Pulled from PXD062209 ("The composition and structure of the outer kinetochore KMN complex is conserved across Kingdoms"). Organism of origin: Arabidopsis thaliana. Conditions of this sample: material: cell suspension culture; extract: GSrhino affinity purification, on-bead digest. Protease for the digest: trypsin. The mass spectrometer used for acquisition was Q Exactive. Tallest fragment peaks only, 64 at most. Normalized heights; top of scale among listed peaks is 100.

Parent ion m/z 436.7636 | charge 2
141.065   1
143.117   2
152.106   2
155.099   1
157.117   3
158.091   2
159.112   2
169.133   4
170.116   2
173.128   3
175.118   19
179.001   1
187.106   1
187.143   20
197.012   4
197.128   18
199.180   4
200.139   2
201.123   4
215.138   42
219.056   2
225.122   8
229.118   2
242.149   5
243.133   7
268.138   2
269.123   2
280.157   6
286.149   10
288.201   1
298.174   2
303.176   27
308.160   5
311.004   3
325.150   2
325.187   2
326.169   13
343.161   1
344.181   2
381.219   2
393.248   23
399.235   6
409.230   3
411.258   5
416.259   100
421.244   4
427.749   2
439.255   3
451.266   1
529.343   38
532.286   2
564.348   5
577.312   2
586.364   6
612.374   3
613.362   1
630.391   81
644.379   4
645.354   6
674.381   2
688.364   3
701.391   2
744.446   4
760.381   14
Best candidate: ELTIIQR
Probability correct: 99%
Molecular formula: C38H69N11O12
Calculated mass: 871.5127 Da
Neutral mass: 871.513 Da
Annotated peaks:
- y1, 175.118
- y2, 303.176
- y3, 416.259
- y4, 529.343
- y5, 630.391
- b2, 243.133
- b3, 344.181
- y1-17, 158.091
- y2-17, 286.149
- y3-17, 399.235
- y5-18, 612.374
- y5-17, 613.362
- b2-18, 225.122
- b3-18, 326.169
- b4-18, 439.255
- a2, 215.138
- int(IQ), 242.149